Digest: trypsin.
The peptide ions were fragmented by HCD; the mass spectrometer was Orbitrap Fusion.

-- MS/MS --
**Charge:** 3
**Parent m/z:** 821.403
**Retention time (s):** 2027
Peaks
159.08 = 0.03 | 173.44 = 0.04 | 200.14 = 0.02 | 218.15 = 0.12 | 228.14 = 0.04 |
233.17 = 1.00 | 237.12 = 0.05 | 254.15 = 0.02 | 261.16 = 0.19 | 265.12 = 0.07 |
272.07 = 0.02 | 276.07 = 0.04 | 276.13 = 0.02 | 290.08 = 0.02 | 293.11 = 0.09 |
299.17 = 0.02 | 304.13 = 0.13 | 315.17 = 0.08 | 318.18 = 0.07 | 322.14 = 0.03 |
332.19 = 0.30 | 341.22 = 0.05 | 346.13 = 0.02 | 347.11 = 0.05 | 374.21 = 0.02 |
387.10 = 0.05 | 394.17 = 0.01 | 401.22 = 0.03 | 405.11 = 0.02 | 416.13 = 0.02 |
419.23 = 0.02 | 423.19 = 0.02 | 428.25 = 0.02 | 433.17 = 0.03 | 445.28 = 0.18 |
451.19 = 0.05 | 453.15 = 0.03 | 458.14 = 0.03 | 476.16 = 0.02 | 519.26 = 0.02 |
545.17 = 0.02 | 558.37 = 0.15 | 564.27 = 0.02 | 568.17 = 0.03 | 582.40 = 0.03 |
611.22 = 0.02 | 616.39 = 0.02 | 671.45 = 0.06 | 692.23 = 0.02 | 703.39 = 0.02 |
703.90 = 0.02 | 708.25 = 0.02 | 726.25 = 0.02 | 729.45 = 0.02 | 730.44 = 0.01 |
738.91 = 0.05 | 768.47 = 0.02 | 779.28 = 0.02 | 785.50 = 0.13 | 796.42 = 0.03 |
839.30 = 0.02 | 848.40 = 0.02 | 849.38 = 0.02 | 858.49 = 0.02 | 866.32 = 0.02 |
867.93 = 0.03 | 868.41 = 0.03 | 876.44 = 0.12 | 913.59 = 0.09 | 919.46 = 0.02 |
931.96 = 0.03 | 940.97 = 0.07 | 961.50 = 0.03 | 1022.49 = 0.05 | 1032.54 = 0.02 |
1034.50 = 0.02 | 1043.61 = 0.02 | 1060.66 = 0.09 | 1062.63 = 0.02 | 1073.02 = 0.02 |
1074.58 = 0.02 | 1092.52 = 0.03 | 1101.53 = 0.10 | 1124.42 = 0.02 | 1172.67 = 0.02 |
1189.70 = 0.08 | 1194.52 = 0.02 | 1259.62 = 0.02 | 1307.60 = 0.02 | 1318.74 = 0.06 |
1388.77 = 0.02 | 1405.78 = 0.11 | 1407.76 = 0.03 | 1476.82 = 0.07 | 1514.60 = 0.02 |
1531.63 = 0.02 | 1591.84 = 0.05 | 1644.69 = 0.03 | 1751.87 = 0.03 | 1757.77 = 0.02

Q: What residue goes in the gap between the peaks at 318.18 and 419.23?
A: The two peaks differ by 101.05; this matches threonine (T), residue mass 101.05.

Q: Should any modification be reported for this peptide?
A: Yes. Modification list: carbamidomethylation on C7.

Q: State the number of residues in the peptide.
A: Its length is 21 residues.

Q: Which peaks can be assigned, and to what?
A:
159.08 → int(GT)
200.14 → y_2-H2O
218.15 → y_2
228.14 → int(NI)
233.17 → a_2
237.12 → int(TY-CO)
261.16 → b_2
265.12 → int(TY)
272.07 → int(EC[Carbamidomethyl]-H2O)
276.07 → int(C[Carbamidomethyl]D)
290.08 → int(EC[Carbamidomethyl])
293.11 → int(YE)
299.17 → int(INA)
304.13 → int(GTY-H2O)
315.17 → y_3-NH3
318.18 → b_3
322.14 → int(GTY)
332.19 → y_3
341.22 → int(NIL)
346.13 → int(SEE)
347.11 → int(C[Carbamidomethyl]DA)
387.10 → int(EC[Carbamidomethyl]D-H2O)
394.17 → int(TYE)
401.22 → b_4-H2O
405.11 → int(EC[Carbamidomethyl]D)
419.23 → b_4
428.25 → y_4-NH3
445.28 → y_4
451.19 → int(GTYE)
453.15 → int(YEC[Carbamidomethyl])
519.26 → int(EFKN)
558.37 → y_5
568.17 → int(YEC[Carbamidomethyl]D)
671.45 → y_6
703.39 → y_12 2+
738.91 → y_13 2+
768.47 → y_7-NH3
785.50 → y_7
796.42 → y_14 2+
867.93 → y_15-NH3 2+
876.44 → y_15 2+
913.59 → y_8
931.96 → y_16-H2O 2+
940.97 → y_16 2+
1022.49 → y_17 2+
1043.61 → y_9-NH3
1060.66 → y_9
1073.02 → y_18 2+
1092.52 → y_19-H2O 2+
1101.53 → y_19 2+
1172.67 → y_10-NH3
1189.70 → y_10
1318.74 → y_11
1405.78 → y_12
1476.82 → y_13
1531.63 → b_13-H2O
1591.84 → y_14
1751.87 → y_15

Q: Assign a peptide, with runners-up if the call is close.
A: FIGTYEC[Carbamidomethyl]DASEEFKNILINAK, 0.99

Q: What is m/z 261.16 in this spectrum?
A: The ion b_2 accounts for m/z 261.16: the first 2 residues (FI), charge 1+.